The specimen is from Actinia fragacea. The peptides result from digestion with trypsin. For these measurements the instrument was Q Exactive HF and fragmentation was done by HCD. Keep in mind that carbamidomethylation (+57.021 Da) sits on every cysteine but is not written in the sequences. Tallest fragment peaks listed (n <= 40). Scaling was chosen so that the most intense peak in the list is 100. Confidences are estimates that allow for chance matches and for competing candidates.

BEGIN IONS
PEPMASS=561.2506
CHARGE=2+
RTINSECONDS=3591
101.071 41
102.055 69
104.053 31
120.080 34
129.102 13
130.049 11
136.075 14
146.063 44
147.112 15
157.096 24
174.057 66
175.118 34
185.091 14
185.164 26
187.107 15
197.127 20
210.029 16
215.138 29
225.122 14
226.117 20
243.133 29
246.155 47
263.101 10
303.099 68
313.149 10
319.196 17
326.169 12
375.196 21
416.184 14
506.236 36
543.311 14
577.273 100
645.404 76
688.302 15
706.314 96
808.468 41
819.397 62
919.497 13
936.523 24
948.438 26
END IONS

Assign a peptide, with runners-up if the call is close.
1. [Acetyl]-MELEAMEAR	99%

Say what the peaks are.
577.27,y5
706.31,y6
102.06,imm E
303.10,b2
174.06,b1
819.40,y7
246.16,y2
146.06,a1
506.24,y4
175.12,y1
104.05,imm M
243.13,int(EL)
215.14,int(EL-28)
948.44,y8
375.20,y3
688.30,y6-18
416.18,b3
225.12,int(EL-18)

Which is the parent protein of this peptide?
Serine/threonine protein phosphatase 2A regulatory subunit (LOC116288369, A0A6P8HEK3, Actinia tenebrosa), residues 1 to 9.